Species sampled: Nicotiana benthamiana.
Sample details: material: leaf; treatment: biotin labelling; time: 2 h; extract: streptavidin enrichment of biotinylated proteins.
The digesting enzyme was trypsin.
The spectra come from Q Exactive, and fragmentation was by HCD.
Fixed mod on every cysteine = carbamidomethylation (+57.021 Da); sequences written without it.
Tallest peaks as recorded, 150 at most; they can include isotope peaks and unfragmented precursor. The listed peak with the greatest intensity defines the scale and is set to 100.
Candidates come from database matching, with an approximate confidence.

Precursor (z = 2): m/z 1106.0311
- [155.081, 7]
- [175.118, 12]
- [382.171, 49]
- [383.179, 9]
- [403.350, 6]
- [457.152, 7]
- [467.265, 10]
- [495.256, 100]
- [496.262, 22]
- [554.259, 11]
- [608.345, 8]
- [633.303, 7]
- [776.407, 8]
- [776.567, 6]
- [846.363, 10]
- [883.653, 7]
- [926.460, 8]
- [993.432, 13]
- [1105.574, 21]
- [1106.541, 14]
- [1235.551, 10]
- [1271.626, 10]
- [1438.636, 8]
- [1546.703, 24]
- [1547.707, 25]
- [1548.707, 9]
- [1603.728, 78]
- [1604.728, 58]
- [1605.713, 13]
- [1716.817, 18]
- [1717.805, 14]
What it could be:
- (pyro)-QGVNLLGPVDEIFYETYDR - 0.99
Calculated mass: 2210.0532 Da | Precursor error: -2.5 ppm | Bonds covered: 9 of 18 | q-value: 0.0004 | Precursor neutral mass: 2210.048 Da
Ions assigned: 495.256 is b(5); 1603.728 is y(13); 1604.728 is y(13) M+1; 382.171 is b(4); 1547.707 is y(12) M+1; 1546.703 is y(12); 496.262 is b(5) M+1; 1716.817 is y(14); 1717.805 is y(14) M+1; 993.432 is y(7); 175.118 is y(1); 554.259 is y(4); 467.265 is a(5); 846.363 is y(6); 1235.551 is y(9); 1548.707 is y(12) M+2; 608.345 is b(6); 155.081 is internal-GP